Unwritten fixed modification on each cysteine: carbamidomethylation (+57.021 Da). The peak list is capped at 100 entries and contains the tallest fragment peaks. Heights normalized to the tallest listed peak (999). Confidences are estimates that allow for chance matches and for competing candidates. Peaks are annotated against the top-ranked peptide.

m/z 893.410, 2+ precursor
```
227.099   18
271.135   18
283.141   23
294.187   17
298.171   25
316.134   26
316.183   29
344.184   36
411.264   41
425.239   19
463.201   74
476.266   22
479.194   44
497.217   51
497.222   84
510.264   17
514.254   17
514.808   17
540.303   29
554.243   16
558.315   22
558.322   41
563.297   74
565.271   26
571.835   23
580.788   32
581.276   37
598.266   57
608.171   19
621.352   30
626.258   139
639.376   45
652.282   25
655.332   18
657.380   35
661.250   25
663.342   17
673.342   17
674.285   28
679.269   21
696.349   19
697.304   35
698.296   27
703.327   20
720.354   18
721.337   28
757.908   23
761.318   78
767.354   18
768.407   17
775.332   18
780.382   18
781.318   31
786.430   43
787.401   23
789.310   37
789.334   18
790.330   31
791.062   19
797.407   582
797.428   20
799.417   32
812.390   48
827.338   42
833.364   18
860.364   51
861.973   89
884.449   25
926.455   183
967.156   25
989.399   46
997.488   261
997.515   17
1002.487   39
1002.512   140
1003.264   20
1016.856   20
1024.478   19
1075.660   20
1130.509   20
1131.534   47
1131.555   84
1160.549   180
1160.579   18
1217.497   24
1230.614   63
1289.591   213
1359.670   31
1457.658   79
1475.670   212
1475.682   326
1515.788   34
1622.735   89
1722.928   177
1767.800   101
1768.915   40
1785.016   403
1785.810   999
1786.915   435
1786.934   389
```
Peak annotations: y(4) (476.266), y(5) +S (563.297), y(7) +PH (797.407), y(8) +E (926.455), y(9) +A (997.488), y(10) +Y (1160.549), y(11) +E (1289.591), y(12) +W (1475.670), y(13) +F (1622.735), b(3) +YFW (497.217), b(4) +E (626.258), b(5) +Y (789.334), b(6) +A (860.364), b(7) +E (989.399), y(7)-NH3 (780.382), y(12)-H2O (1457.658), a(2) (283.141), a(4) (598.266), precursor (1785.810), WEY internal (479.194)
Interpretation: YFWEYAEPHSMLGR
Match probability: 99%
Mods: none; Calculated monoisotopic mass: 1784.7981 Da; Bonds covered: 9 of 13; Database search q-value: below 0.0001

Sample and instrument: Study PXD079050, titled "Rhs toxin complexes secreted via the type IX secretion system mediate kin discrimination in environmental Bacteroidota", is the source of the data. Organism: Chryseobacterium nematophagum. Conditions of this sample: material: culture supernatant (secreted proteins); time: overnight culture; extract: TCA precipitation. The digest was prepared with trypsin. Instrument used: timsTOF HT.